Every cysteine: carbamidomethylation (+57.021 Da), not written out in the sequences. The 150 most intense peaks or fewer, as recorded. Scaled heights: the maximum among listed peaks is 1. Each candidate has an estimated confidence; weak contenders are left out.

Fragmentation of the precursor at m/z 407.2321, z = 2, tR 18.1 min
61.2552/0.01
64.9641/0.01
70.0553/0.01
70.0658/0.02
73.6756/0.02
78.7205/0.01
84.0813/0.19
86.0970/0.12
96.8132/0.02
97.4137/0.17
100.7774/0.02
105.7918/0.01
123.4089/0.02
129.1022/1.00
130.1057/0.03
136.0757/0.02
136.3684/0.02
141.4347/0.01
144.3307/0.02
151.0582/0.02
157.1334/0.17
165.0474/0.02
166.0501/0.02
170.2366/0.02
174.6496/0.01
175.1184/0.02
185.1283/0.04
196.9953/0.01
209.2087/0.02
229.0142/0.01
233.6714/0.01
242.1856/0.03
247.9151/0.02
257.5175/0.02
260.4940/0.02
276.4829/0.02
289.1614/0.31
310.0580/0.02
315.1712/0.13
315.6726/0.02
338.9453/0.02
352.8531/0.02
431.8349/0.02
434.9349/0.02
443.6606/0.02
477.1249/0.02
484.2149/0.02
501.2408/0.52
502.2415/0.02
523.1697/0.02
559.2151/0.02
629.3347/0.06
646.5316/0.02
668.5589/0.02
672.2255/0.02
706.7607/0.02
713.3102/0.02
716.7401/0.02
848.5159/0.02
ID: ALKPDNR
Confidence: more likely than not
Neutral mass: 812.450 Da
Assignments: immonium P (70.07) | immonium K-NH3 (84.08) | immonium L/I (86.10) | a2 (157.13) | y1 (175.12) | b2 (185.13) | internal LK (242.19) | y2 (289.16) | y5++ (315.17) | y5++ iso1 (315.67) | y4-NH3 (484.21) | y4 (501.24) | y4 iso1 (502.24) | y5 (629.33)

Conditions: The sample is from Glycine max. Sample details: material: seed (soy ingredient); extract: Tris-HCl urea DTT PVPP buffer, tryptic digest. The proteins had been digested by trypsin. MS/MS on Q Exactive, fragmentation by HCD.